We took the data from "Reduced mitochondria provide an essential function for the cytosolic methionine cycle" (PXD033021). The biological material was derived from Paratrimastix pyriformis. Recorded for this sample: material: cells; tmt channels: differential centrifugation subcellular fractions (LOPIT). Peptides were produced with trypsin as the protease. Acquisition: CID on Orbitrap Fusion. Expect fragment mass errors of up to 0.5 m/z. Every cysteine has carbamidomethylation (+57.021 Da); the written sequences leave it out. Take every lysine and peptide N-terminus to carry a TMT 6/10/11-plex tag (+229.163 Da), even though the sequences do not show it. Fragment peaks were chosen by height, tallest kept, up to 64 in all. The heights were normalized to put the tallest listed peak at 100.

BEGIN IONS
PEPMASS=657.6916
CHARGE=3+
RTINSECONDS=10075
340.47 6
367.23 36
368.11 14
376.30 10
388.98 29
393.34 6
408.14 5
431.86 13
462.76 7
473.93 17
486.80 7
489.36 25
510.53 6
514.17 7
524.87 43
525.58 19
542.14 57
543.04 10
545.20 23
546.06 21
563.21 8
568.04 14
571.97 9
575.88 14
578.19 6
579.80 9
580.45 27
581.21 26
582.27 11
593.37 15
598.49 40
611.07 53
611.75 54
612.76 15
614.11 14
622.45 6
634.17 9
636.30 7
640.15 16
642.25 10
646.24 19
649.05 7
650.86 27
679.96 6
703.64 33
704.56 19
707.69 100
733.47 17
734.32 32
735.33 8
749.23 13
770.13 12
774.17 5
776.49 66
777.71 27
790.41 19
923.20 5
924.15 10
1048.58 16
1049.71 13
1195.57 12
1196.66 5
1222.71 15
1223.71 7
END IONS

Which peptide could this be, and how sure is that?
1) YLENLDAFPPLFFR (0.99)

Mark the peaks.
776.49 is y6+, 611.75 is y10++, 524.87 is b7++, 598.49 is b8++, 388.98 is y6++, 790.41 is y13++, 733.47 is y12++, 1048.58 is b7+, 1222.71 is y10+, 749.23 is b4+, 1049.71 is b7+ iso1, 1195.57 is b8+, 1223.71 is y10+ iso1, 340.47 is y5++, 393.34 is b1+, 1196.66 is b8+ iso1